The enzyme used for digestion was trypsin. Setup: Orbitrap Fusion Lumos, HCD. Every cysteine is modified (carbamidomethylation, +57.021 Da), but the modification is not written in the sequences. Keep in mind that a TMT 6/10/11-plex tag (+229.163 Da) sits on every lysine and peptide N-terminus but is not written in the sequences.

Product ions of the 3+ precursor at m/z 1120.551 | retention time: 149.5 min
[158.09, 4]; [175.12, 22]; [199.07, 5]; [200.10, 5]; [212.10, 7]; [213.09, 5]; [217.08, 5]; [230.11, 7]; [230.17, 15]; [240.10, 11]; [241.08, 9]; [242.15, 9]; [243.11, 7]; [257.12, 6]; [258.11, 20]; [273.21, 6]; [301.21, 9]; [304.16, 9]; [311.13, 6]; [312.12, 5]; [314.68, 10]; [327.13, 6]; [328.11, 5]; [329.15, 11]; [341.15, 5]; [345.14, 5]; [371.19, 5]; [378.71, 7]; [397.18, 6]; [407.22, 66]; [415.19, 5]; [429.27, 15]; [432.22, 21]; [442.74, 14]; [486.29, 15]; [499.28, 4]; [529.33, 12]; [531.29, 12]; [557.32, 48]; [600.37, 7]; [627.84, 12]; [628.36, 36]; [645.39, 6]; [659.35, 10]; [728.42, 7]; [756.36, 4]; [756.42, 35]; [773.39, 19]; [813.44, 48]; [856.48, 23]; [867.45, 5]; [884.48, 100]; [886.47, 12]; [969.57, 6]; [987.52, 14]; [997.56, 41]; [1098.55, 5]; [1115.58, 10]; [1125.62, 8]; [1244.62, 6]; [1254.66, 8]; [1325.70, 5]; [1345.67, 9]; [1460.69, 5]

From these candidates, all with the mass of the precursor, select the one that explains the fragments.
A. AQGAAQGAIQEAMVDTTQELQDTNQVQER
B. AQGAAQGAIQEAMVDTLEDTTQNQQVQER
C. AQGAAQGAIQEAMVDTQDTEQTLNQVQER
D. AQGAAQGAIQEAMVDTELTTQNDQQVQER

C; AQGAAQGAIQEAMVDTQDTEQTLNQVQER.

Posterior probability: 0.99
Explained peaks: 175.12 = y1, 304.16 = y2, 432.22 = y3, 531.29 = y4, 659.35 = y5, 773.39 = y6, 886.47 = y7, 987.52 = y8, 1115.58 = y9, 1244.62 = y10, 1345.67 = y11, 1460.69 = y12, 301.21 = b1, 429.27 = b2, 486.29 = b3, 557.32 = b4, 628.36 = b5, 756.42 = b6, 813.44 = b7, 884.48 = b8, 997.56 = b9, 1125.62 = b10, 1254.66 = b11, 1325.70 = b12, 158.09 = y1-NH3, 415.19 = y3-NH3, 756.36 = y6-NH3, 1098.55 = y9-NH3, 867.45 = b8-NH3, 273.21 = a1, 529.33 = a4, 600.37 = a5, 728.42 = a6, 856.48 = a8, 969.57 = a9, 199.07 = internal DT-H2O, 200.10 = internal AQ, 212.10 = internal TQ-H2O, 217.08 = internal DT, 230.11 = internal TQ, 240.10 = internal QE-H2O, 242.15 = internal IQ, 243.11 = internal NQ, 257.12 = internal QGA, 258.11 = internal QE, 311.13 = internal QEA-H2O, 327.13 = internal DTQ-H2O, 329.15 = internal QEA, 345.14 = internal DTQ, 371.19 = internal IQE, 230.17 = cleaved tag